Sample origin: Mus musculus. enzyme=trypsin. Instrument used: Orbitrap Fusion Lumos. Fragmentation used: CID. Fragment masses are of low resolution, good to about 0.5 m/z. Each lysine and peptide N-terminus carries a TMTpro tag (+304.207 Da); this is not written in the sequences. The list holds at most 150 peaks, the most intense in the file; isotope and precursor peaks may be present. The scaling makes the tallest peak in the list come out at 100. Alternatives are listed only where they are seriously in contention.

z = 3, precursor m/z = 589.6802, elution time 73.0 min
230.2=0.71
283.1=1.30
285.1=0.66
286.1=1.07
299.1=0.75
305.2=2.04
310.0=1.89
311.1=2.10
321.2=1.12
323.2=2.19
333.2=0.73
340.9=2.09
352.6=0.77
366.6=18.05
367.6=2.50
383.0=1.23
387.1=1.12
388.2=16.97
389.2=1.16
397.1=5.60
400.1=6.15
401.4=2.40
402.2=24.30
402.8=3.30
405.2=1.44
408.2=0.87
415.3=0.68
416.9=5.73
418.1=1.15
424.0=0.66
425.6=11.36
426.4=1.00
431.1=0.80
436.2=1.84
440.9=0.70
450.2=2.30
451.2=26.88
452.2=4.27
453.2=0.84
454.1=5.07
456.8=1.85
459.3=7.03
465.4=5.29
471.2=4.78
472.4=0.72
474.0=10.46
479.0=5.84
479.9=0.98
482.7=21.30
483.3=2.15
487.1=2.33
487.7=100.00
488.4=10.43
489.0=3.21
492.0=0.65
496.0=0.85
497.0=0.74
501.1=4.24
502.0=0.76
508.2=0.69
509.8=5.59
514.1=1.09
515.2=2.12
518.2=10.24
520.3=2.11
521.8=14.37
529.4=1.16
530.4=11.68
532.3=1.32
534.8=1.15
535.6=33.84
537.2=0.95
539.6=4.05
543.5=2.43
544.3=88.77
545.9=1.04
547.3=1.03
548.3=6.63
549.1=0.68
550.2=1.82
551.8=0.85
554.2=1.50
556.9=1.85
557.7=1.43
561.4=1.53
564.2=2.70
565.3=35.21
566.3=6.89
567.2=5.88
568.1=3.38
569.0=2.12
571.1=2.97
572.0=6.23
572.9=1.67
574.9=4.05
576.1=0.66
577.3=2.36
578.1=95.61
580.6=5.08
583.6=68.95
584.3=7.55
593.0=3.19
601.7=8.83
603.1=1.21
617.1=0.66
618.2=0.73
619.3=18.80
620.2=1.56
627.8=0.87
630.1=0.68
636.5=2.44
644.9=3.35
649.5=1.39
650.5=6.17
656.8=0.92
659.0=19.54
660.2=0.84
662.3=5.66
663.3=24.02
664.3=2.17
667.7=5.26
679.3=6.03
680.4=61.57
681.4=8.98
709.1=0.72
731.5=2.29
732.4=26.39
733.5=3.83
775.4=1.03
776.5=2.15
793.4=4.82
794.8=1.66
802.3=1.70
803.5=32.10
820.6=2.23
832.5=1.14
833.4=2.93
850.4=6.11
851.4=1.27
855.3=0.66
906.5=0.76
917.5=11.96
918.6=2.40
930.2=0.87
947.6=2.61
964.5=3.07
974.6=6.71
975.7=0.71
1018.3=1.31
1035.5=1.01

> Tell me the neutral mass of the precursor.
Take the m/z, subtract 1.00728, multiply what remains by 3, and you get 1766.019 Da.

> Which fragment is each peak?
  402.2 b5^2
  425.6 y5^2
  451.2 y1
  452.2 y1 M+1
  482.7 y6^2
  487.7 b7^2
  518.2 y7^2
  520.3 b2
  544.3 b8^2
  548.3 y2-NH3
  549.1 y2-NH3 M+1
  565.3 y2
  566.3 y2 M+1
  574.9 y8^2
  583.6 precursor-H2O^3
  601.7 b9^2
  619.3 b3
  620.2 b3 M+1
  659.0 b10^2
  663.3 y3-NH3
  664.3 y3-NH3 M+1
  680.4 y3
  681.4 y3 M+1
  732.4 b4
  733.5 b4 M+1
  793.4 y4
  803.5 b5
  850.4 y5
  851.4 y5 M+1
  917.5 b6
  918.6 b6 M+1
  964.5 y6
  974.6 b7
  975.7 b7 M+1

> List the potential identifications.
SQVLANGLDNK, 99%

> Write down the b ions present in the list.
b2, b3, b4, b5, b6, b7, b8, b9 and b10.